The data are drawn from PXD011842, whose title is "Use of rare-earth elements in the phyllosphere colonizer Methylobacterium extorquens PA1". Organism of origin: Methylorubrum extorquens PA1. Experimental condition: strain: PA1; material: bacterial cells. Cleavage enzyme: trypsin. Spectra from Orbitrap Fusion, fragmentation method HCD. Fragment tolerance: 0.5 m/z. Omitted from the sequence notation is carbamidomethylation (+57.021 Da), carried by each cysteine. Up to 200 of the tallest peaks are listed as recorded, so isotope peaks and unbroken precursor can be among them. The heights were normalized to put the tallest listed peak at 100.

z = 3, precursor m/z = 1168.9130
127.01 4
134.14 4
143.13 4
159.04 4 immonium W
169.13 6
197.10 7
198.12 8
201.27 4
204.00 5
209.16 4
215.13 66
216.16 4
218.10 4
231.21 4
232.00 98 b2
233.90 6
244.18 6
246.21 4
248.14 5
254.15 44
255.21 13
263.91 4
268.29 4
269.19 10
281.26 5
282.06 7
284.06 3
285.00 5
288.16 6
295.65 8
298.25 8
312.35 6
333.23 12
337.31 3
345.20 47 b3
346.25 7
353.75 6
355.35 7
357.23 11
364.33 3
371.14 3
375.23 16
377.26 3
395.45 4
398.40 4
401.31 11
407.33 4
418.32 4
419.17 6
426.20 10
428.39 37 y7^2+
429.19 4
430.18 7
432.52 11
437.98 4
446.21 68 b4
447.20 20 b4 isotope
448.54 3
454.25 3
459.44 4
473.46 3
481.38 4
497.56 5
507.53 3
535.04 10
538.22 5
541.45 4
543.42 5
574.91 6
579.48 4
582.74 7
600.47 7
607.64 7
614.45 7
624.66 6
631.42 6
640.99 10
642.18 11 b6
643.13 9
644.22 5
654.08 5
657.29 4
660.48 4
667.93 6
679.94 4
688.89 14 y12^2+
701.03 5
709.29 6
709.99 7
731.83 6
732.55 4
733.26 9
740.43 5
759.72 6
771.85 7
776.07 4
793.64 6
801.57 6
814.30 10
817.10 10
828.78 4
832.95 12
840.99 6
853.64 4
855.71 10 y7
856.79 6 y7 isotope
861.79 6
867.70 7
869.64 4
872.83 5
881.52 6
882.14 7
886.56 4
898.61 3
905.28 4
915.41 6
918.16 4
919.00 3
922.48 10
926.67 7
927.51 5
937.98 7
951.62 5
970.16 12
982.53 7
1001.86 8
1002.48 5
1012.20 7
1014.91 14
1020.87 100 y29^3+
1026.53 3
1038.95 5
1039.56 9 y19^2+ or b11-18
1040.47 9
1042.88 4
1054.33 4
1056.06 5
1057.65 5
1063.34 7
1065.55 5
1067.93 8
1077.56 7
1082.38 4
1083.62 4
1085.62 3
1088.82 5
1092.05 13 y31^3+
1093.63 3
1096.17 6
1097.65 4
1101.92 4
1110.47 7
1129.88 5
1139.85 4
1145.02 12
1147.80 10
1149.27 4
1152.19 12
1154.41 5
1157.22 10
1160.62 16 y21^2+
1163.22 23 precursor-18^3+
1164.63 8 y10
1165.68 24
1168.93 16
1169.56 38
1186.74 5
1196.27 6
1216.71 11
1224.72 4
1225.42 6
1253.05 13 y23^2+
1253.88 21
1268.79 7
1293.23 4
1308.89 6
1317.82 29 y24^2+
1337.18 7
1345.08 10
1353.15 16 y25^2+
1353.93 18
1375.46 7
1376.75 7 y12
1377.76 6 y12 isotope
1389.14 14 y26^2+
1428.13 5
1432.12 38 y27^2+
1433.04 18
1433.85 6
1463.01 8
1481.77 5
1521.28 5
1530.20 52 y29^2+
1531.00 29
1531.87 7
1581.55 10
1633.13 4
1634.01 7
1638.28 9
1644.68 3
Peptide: ACITPVSAAEGQEITTIEGLSPDGN(deam)HPVQVAWR, very likely; ACITPVSAAEGQEITTIEGLSPDGNHPVQ(deam)VAWR, long shot
Same sequence; the site is what is uncertain.
Mods: deamidation on N25
Monoisotopic mass: 3503.6991 Da
Error: +5.2 ppm
Precursor neutral mass: 3503.717 Da
Residues whose order the peaks leave open: A1-C2, P5-V6, G11-Q12, E13-S21, P22-D23, G24-H26, P27-R33